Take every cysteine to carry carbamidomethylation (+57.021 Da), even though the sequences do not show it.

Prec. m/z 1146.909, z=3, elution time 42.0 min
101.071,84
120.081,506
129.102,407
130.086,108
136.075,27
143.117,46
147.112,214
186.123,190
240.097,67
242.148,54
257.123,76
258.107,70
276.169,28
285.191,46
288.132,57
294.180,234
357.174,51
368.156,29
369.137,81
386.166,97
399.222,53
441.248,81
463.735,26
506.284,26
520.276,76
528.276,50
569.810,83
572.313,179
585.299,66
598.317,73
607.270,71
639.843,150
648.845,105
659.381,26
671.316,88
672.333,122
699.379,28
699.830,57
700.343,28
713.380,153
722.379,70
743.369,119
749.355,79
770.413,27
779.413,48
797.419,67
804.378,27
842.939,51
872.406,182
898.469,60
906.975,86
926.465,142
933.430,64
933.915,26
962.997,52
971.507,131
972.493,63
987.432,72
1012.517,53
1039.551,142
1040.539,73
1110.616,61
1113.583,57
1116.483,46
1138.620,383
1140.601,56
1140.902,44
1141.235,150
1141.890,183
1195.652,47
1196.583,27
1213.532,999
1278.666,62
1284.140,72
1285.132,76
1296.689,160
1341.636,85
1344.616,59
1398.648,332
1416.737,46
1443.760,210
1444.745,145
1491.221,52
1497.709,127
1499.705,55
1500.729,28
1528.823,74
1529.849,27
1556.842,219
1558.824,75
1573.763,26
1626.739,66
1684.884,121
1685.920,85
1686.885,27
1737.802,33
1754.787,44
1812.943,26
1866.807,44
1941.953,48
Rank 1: LSGSARPQELVGTFIQQEVGKPEDEASGSFFK
P(correct): 0.99
Elemental formula: C152H236N40O51 | Bond coverage: 25 of 31 | Source protein: Protein transport protein Sec16A (SEC16A, O15027) | Protein positions: 533-564
Matched peaks: [(1213.532, "y11"), (120.081, "imm F"), (129.102, "y1-H2O"), (1138.620, "b11"), (1398.648, "y13"), (294.180, "y2"), (1556.842, "b15"), (147.112, "y1"), (1443.760, "b14"), (186.123, "internal GK"), (872.406, "y8"), (572.313, "b6"), (1296.689, "b13"), (713.380, "b14-H2O++"), (639.843, "b13-H2O++"), (1141.235, "precursor-NH3+++"), (1039.551, "b10"), (926.465, "b9"), (971.507, "b18++"), (1497.709, "y14"), (672.333, "y6"), (1684.884, "b16"), (743.369, "y7"), (130.086, "y1-NH3"), (648.845, "b13++"), (386.166, "internal QQE"), (671.316, "y12++"), (906.975, "b17++"), (1341.636, "y12"), (101.071, "imm Q"), (569.810, "b11++"), (441.248, "y3"), (749.355, "y14++"), (520.276, "b10++"), (257.123, "internal QQ"), (598.317, "b12++"), (1040.539, "b20-H2O++"), (1284.140, "b24++"), (987.432, "y9"), (607.270, "y11++"), (258.107, "internal QE"), (722.379, "b14++"), (240.097, "internal QE-H2O"), (797.419, "b8"), (1626.739, "y15"), (585.299, "y5"), (933.430, "y17-NH3++"), (1278.666, "b13-H2O"), (1110.616, "a11"), (898.469, "b17-NH3++"), (1113.583, "b21++"), (699.830, "y13++"), (1499.705, "b29++"), (242.148, "internal IQ"), (399.222, "b8++"), (1012.517, "b19-NH3++"), (1491.221, "b29-NH3++"), (962.997, "b18-NH3++"), (842.939, "b16++"), (357.174, "internal QEV"), (528.276, "y4"), (779.413, "b8-H2O"), (1195.652, "b12"), (285.191, "internal VGK"), (1116.483, "y10"), (1140.902, "precursor-H2O+++"), (1754.787, "y16"), (1737.802, "y16-NH3"), (368.156, "internal QQE-H2O"), (276.169, "y2-H2O"), (770.413, "b15-NH3++"), (463.735, "b9++"), (1812.943, "b17")]

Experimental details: Material from Homo sapiens was analysed. The sample: run type: fraction series; strain: HCCLM3; material: cells; health: hepatocellular carcinoma; method: Q Exactive, data-dependent LC-MS/MS. Frag. method: HCD.